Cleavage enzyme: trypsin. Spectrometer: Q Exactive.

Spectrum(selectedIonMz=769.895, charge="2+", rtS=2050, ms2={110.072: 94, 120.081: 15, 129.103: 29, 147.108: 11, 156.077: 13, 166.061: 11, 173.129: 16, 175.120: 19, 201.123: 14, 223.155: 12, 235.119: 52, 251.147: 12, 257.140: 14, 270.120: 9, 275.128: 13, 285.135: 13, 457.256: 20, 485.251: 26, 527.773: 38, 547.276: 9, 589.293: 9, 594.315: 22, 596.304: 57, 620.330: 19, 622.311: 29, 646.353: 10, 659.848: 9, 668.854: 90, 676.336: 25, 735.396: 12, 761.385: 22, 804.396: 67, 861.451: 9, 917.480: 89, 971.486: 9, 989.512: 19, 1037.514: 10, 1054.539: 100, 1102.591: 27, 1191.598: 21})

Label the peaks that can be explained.
175.120: y1 +R, 676.336: y6, 804.396: y7 +Q, 917.480: y8 +I, 1054.539: y9 +H, 527.773: y9(2+), 1191.598: y10 +H, 596.304: y10(2+), 201.123: b2 +SI, 485.251: b4 +FH, 622.311: b5 +H, 735.396: b6 +I, 1037.514: y9-17, 173.129: a2, 457.256: a4, 594.315: a5, 761.385: parent-17(2+), 257.140: int. FH-28, 285.135: int. FH, 110.072: immonium H, 120.081: immonium F

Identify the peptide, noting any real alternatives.
SIFHHIQSAQSQR (99%)

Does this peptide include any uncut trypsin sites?
No, none.

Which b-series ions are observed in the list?
b2, b4, b5 and b6.

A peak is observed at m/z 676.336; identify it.
m/z: 676.336 | Ion: y6 | Description: the last 6 residues (SAQSQR), charge 1+

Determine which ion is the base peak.
The signal at m/z 1054.539 corresponds to y9, namely the last 9 residues (HIQSAQSQR), charge 1+.